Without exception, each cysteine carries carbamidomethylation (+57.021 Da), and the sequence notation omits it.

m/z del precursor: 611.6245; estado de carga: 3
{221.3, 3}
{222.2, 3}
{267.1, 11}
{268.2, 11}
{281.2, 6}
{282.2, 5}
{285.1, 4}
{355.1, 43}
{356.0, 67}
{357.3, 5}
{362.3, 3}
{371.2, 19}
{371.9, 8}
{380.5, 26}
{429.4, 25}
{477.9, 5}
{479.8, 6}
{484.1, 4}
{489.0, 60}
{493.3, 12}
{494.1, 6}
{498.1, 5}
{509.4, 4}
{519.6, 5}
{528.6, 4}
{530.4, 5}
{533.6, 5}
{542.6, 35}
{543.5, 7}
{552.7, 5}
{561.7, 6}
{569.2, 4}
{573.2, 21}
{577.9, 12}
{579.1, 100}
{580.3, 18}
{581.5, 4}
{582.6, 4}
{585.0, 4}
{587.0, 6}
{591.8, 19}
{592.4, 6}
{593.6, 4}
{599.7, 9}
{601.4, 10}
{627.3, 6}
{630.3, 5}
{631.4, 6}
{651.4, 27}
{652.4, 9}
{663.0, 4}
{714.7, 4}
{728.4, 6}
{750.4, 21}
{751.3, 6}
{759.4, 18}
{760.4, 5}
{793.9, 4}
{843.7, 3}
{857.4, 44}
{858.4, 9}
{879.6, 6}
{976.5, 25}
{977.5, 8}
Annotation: 509.4 -> y4 | 580.3 -> y5 | 651.4 -> y6 | 750.4 -> y7 | 879.6 -> y8 | 976.5 -> y9 | 489.0 -> y9++ | 728.4 -> b5 | 857.4 -> b6 | 429.4 -> b6++ | 477.9 -> b7++ | 542.6 -> b8++ | 591.8 -> b9++ | 627.3 -> b10++ | 663.0 -> b11++ | 267.1 -> b2-H2O | 630.3 -> b5-H3PO4 | 759.4 -> b6-H3PO4 | 380.5 -> b6-H3PO4++ | 493.3 -> b8-H3PO4++ | 579.1 -> precursor-H3PO4+++ | 581.5 -> y5 M+1 | 652.4 -> y6 M+1 | 751.3 -> y7 M+1 | 760.4 -> b6-H3PO4 M+1 | 858.4 -> b6 M+1 | 977.5 -> y9 M+1
Candidate: RKFS[+79.9663]EEPEVAANFTK
Certainty: 99%
Elemental formula: C78H122N21O28P | Calculated monoisotopic mass: 1831.8506 Da | Mass error: +0.6 ppm | Intensity explained: 61% | Backbone bonds with an ion: 7 of 14 | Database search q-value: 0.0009 | Source protein: Nucleolar protein 56 (Nop56, Q9D6Z1) | Organism: Mus musculus | Order not shown by the fragments: R1-E5, N12-K15

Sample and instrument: The biological source of the sample is Mus musculus. Sample conditions: material: secondary neurospheres (neural stem cells). Proteolysis was carried out with trypsin. Acquired on LTQ Orbitrap. Fragments were measured at unit resolution, so match them within 0.5 m/z.